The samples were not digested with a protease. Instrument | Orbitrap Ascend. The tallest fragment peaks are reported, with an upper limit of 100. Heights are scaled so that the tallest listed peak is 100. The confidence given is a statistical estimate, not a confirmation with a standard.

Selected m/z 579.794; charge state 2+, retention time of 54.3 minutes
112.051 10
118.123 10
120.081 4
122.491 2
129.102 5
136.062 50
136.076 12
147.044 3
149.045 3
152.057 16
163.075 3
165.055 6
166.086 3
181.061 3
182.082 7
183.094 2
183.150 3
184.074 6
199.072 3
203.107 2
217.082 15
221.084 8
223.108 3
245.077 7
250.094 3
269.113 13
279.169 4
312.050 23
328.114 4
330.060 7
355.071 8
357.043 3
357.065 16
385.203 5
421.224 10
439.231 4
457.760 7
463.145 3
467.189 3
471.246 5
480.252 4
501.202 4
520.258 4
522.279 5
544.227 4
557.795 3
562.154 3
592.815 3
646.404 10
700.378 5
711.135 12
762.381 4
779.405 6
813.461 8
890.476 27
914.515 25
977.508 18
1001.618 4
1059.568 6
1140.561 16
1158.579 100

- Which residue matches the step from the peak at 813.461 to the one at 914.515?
  Observed 101.054, residue mass 101.048, matched to threonine (T).

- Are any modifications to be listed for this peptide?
  No, none to report.

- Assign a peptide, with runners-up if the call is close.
  DETIRFKSY
Conf.: high, 99%

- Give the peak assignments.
  prec (1158.58), b7 (890.48), y7 (914.52), b8 (977.51), a2 (217.08), y2 (269.11), Y immonium (136.08), y6 (813.46), y1 (182.08), b2 (245.08), y7++ (457.76), y8++ (522.28), y5 (700.38), F immonium (120.08), b6 (762.38), b3-H2O (328.11), b8-H2O++ (480.25)

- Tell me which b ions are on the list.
  b2, b6, b7 and b8.

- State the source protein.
  Vacuolar protein-sorting-associated protein 36 (VPS36, Q86VN1), residues 212 to 220.